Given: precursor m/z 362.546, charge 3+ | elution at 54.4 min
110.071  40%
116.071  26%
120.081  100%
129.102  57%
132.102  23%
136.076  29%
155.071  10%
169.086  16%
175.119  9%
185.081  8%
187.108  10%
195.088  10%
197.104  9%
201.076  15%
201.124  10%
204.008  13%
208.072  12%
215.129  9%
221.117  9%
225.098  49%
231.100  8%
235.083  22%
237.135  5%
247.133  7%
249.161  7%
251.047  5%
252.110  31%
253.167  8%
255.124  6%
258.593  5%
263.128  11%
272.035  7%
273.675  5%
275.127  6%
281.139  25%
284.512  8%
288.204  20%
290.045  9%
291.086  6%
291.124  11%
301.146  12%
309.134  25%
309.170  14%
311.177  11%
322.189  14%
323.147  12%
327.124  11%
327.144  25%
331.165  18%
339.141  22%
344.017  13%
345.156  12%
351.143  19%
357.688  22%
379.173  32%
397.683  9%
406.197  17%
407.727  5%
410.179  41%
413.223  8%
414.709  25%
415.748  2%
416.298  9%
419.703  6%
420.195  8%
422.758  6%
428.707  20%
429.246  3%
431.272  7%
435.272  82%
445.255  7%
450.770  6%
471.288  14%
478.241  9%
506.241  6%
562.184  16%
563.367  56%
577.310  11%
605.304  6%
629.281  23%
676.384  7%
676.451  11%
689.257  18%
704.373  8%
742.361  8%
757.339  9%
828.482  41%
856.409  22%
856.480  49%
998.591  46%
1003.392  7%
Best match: SHNALKLRF
ID confidence: 99%
Chemical formula: C49H80N16O12; Share of listed intensity explained: 32%; Bond coverage: 7 of 8; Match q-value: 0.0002; From protein: Creatine kinase B-type (CKB, P12277); Protein positions: 6-14; Taxon: Homo sapiens; Precursor neutral mass: 1084.616 Da
Annotation:
ion	m/z
immonium H	110.07
immonium F	120.08
a2	197.10
b2	225.10
y4-NH3 2+	273.68
y2	322.19
int HNA	323.15
b3	339.14
b4	410.18
y7-NH3 2+	422.76
y7 2+	431.27
y3	435.27
b5-NH3	506.24
y4	563.37
y5	676.45
y8	998.59

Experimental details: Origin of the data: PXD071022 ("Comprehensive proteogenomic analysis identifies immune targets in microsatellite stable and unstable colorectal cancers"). Organism of origin: Homo sapiens. Enzyme field: none; sample not digested. MS/MS acquired on Orbitrap Ascend.